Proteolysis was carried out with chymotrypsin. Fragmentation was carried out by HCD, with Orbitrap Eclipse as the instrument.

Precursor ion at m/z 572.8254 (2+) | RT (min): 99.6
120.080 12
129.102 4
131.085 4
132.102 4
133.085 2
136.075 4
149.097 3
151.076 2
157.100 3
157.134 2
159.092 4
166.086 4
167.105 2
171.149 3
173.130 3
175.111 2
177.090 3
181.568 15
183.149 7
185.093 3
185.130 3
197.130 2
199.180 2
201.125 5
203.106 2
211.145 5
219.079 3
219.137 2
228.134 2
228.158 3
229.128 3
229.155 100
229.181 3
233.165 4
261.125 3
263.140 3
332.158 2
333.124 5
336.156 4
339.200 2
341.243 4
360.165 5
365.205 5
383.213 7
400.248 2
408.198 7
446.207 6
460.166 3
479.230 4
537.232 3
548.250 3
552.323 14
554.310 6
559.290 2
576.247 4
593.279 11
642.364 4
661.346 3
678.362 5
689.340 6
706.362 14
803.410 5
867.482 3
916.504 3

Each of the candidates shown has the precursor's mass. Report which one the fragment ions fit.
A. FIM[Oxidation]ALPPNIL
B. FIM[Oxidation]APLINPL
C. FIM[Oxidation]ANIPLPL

Answer: C (FIM[Oxidation]ANIPLPL). Matched ions (b and y): 3 for A, 5 for B and 8 for C.

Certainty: high, 99%
Ion assignments: 120.080: F immonium, 132.102: y(1), 211.145: y(2)-H2O, 219.079: internal-M[Oxidation]A, 228.134: internal-NI, 229.155: y(2), 233.165: a(2), 261.125: internal-IM[Oxidation], 333.124: internal-M[Oxidation]AN, 408.198: b(3), 446.207: internal-IM[Oxidation]AN, 479.230: b(4), 576.247: b(5)-NH3, 593.279: b(5), 642.364: b(6)-CH4SO, 678.362: a(6), 689.340: b(6)-NH3, 706.362: b(6), 803.410: b(7), 867.482: y(8)-NH3, 916.504: b(8)